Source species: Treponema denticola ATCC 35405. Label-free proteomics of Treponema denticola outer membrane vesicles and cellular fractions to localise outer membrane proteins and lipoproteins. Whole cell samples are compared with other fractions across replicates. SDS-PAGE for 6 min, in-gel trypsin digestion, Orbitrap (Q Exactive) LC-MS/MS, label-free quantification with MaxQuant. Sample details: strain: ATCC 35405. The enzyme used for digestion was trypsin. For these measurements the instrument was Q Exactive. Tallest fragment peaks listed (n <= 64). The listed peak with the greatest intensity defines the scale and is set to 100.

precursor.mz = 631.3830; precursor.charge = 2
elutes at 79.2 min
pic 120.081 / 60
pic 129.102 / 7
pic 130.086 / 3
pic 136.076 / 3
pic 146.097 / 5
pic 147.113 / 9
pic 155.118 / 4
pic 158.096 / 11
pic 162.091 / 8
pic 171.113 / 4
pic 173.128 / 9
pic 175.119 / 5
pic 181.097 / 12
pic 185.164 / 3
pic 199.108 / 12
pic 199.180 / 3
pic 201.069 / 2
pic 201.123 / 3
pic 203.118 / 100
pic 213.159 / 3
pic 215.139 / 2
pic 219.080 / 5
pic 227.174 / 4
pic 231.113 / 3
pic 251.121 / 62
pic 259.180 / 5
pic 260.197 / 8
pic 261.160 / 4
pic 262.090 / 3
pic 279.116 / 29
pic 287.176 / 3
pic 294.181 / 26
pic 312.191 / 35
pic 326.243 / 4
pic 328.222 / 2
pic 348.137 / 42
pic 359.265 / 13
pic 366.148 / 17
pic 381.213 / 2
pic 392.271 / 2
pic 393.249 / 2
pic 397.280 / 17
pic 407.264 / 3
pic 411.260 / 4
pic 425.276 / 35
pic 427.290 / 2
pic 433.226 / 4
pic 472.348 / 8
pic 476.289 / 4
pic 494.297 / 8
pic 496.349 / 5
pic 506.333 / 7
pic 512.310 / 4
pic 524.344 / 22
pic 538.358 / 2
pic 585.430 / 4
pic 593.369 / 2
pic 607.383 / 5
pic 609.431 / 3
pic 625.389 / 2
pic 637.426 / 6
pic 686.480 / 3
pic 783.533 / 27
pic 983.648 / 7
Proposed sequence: FMSIPTLIVLK
Chance of being right: 99%
Monoisotopic mass: 1260.7516 Da
Bond coverage: 9 of 10
Taxon: Treponema denticola
Observed mass: 1260.751 Da
Order taken from the database: F1-M2
Assigned peaks: 120.081 F immonium; 129.102 y1-H2O; 130.086 y1-NH3; 147.113 y1; 171.113 internal-PT-CO; 173.128 internal-SI-CO; 181.097 internal-PT-H2O; 185.164 internal-IV-CO; 199.108 internal-PT; 199.180 internal-LI-CO; 201.069 internal-MS-H2O; 201.123 internal-SI; 213.159 internal-IV; 215.139 internal-TL; 219.080 internal-MS; 227.174 internal-LI; 251.121 a2; 260.197 y2; 279.116 b2; 294.181 internal-IPT-H2O; 312.191 internal-IPT; 326.243 internal-LIV; 328.222 internal-TLI; 348.137 b3-H2O; 359.265 y3; 366.148 b3; 392.271 y7++; 425.276 internal-IPTL; 427.290 internal-TLIV; 472.348 y4; 524.344 internal-PTLIV; 585.430 y5; 637.426 internal-PTLIVL; 686.480 y6; 783.533 y7; 983.648 y9